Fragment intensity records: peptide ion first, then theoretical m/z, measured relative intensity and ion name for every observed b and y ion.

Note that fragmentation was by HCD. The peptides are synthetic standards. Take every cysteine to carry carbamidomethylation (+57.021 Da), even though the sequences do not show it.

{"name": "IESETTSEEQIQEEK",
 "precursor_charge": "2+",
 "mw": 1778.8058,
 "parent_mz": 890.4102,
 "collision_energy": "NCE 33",
 "peaks": {"147.113": [170, "y1"], "243.134": [999, "b2"], "276.155": [250, "y2"], "330.166": [310, "b3"], "405.198": [260, "y3"], "459.209": [80, "b4"], "533.257": [629, "y4"], "560.256": [40, "b5"], "646.341": [440, "y5"], "661.304": [30, "b6"], "774.399": [240, "y6"], "903.442": [370, "y7"], "1006.421": [20, "b9"], "1032.484": [300, "y8"], "1119.516": [609, "y9"], "1134.480": [20, "b10"], "1220.564": [460, "y10"], "1321.612": [390, "y11"], "1450.654": [80, "y12"], "1537.686": [240, "y13"], "1666.729": [30, "y14"]}}

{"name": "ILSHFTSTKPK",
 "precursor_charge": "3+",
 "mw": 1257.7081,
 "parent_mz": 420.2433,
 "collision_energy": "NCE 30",
 "peaks": {"147.113": [130, "y1"], "227.175": [120, "b2"], "244.166": [999, "y2"], "372.261": [60, "y3"], "404.732": [20, "y7++"], "451.266": [50, "b4"], "473.261": [889, "y8++"], "508.282": [120, "b9++"], "516.777": [969, "y9++"], "560.340": [250, "y5"], "573.319": [989, "y10++"], "661.388": [629, "y6"], "808.456": [839, "y7"], "945.515": [70, "y8"]}}

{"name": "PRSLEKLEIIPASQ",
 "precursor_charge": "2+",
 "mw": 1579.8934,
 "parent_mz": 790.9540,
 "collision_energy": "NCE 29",
 "peaks": {"147.076": [70, "y1"], "234.108": [260, "y2"], "254.161": [20, "b2"], "305.146": [40, "y3"], "402.198": [999, "y4"], "412.753": [10, "b7++"], "454.277": [10, "b4"], "477.274": [40, "b8++"], "515.282": [90, "y5"], "533.816": [130, "b9++"], "583.320": [50, "b5"], "590.358": [110, "b10++"], "638.885": [40, "b11++"], "674.403": [70, "b12++"], "711.415": [30, "b6"], "717.919": [50, "b13++"], "824.499": [30, "b7"], "953.541": [70, "b8"], "1066.625": [150, "b9"], "1179.710": [719, "b10"], "1347.799": [30, "b12"], "1434.832": [10, "b13"]}}

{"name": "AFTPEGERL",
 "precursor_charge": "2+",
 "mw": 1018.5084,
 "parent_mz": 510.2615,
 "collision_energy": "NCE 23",
 "peaks": {"219.113": [390, "b2"], "320.160": [350, "b3"], "350.685": [669, "y6++"], "401.209": [589, "y7++"], "444.714": [20, "b8++"], "474.267": [70, "y4"], "603.310": [70, "y5"], "700.362": [999, "y6"], "801.410": [290, "y7"]}}

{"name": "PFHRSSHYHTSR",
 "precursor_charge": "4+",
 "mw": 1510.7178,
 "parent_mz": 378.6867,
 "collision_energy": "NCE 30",
 "peaks": {"175.119": [250, "y1"], "250.632": [460, "y4++"], "262.151": [210, "y2"], "332.164": [290, "y5++"], "363.199": [999, "y3"], "417.532": [210, "b10+++"], "423.206": [480, "y10+++"], "425.209": [80, "b7++"], "472.229": [599, "y11+++"], "500.258": [779, "y4"], "565.776": [80, "y9++"], "625.794": [70, "b10++"], "663.321": [270, "y5"], "887.412": [100, "y7"]}}